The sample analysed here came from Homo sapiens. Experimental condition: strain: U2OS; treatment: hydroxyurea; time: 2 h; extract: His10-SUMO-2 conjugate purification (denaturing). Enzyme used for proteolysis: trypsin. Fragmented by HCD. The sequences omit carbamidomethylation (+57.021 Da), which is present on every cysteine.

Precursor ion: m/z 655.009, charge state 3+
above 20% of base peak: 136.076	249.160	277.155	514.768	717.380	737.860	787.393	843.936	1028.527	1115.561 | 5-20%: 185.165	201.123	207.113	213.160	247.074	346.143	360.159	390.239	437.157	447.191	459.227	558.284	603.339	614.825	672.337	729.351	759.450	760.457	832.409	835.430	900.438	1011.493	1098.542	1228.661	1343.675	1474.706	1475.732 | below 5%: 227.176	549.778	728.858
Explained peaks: 136.076 (imm. Y), 185.165 (int LV-CO), 201.123 (int IS), 213.160 (int LV), 227.176 (int IL), 247.074 (int MD), 249.160 (a2), 277.155 (b2), 346.143 (int VMD), 360.159 (int MDI), 390.239 (b3), 447.191 (int MDIS), 459.227 (int LVMD), 514.768 (y8++), 558.284 (y9++), 603.339 (y4), 614.825 (y10++), 672.337 (y11++), 717.380 (y5), 728.858 (y12-H2O++), 729.351 (y12-NH3++), 737.860 (y12++), 787.393 (y13++), 832.409 (y6), 835.430 (y14-NH3++), 843.936 (y14++), 900.438 (b15-NH3++), 1011.493 (y8-NH3), 1028.527 (y8), 1098.542 (y9-NH3), 1115.561 (y9), 1343.675 (y11), 1474.706 (y12)
Candidate: YILVMDISPVDNHRYK
How sure: high
Mods: none
Formula: C89H139N23O25S
Calculated monoisotopic mass: 1962.0033 Da
Matched intensity: 92%
Bonds covered: 10 of 15
Species: Homo sapiens